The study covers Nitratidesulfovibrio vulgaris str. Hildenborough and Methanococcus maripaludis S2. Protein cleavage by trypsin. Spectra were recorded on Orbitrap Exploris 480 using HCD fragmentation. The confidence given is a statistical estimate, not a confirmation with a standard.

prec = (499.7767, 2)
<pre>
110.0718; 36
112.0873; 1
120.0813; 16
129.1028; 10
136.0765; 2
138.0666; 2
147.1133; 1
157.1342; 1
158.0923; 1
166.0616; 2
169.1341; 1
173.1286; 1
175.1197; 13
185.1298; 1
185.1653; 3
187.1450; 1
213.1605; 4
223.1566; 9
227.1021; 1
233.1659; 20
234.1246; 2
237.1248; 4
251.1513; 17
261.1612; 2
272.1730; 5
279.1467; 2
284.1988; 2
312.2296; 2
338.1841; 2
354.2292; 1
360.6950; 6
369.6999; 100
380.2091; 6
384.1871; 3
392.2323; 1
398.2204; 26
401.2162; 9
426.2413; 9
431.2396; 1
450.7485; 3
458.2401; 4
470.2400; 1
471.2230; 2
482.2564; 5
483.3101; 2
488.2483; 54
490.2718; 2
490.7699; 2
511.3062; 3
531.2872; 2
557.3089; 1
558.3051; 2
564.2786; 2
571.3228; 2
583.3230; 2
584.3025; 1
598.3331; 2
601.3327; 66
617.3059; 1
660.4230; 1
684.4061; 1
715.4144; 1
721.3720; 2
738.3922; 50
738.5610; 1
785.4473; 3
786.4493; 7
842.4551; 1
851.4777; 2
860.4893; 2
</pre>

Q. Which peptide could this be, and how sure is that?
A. FIHLSPER [almost certain]

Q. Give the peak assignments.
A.
  110.0718 H immonium
  112.0873 R-17 immonium
  120.0813 F immonium
  158.0923 y1-17
  175.1197 y1
  223.1566 int IH-28
  227.1021 int PE
  233.1659 a2
  251.1513 int IH
  261.1612 b2
  338.1841 int HLS
  360.6950 y6-18^2
  369.6999 y6^2
  380.2091 b3-18
  384.1871 y3-17
  398.2204 b3
  401.2162 y3
  426.2413 y7^2
  470.2400 y4-18
  471.2230 y4-17
  483.3101 a4
  488.2483 y4
  490.7699 precursor-18^2
  511.3062 b4
  583.3230 y5-18
  584.3025 y5-17
  598.3331 b5
  601.3327 y5
  721.3720 y6-17
  738.3922 y6
  851.4777 y7